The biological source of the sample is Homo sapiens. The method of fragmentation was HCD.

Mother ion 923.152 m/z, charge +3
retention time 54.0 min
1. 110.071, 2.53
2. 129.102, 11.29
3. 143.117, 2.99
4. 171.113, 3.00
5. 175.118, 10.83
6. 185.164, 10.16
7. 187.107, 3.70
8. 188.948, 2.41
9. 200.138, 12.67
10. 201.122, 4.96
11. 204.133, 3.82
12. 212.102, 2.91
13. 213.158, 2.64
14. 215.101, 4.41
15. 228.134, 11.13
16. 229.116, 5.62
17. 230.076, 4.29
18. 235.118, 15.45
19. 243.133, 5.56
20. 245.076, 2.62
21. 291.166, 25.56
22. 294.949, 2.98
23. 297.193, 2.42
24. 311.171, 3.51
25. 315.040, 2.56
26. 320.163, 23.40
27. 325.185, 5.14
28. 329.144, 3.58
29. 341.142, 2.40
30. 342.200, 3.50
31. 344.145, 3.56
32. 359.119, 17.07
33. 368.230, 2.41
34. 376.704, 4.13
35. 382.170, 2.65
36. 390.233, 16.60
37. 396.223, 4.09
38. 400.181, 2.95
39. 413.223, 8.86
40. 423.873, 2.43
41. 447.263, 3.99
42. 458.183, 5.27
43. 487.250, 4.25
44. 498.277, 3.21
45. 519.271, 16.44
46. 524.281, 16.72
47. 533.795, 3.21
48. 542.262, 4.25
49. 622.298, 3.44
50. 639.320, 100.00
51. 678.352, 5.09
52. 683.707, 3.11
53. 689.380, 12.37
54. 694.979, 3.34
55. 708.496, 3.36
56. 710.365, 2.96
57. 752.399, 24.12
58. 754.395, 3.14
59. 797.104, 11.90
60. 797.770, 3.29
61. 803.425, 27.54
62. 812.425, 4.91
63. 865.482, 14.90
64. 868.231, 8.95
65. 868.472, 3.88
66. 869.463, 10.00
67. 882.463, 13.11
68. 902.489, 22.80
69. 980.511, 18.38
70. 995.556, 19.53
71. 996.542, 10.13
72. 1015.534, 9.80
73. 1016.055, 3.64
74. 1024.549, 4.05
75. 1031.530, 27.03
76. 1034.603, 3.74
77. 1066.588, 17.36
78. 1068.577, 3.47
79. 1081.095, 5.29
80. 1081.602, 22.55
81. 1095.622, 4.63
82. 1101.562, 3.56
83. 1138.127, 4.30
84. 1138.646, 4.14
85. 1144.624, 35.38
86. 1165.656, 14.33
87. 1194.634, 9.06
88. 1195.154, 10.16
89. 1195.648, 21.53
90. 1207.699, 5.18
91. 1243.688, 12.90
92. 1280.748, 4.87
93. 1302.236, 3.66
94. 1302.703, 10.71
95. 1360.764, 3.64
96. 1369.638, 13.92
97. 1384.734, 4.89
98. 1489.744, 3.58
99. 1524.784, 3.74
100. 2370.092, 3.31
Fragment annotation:
129.102 y1-H2O
187.107 y2-NH3
204.133 y2
212.102 b3
228.134 GGL internal
291.166 y3
297.193 a4
325.185 b4
329.144 VND internal
342.200 EVL internal
344.145 DEV internal
359.119 NDE internal
368.230 a5
390.233 y4
396.223 b5
400.181 AVND internal
458.183 VNDE internal
519.271 y5
524.281 b6
678.352 y13-NH3++
689.380 y7
803.425 y8
882.463 b10
902.489 y9
995.556 b11
1031.530 y10
1066.588 b12
1144.624 y11
1165.656 b13
1243.688 y12
Peptide call: PGGLAQSTGLLAVNDEVLEVNGIEVSGK at M+1
Estimated probability: 0.55
Could also be: PGGLAQSTGLLAVN[+0.9840]DEVLEVNGIEVSGK (0.30)
From protein: Partitioning defective 6 homolog beta (PARD6B, Q9BYG5)
Location: 199-226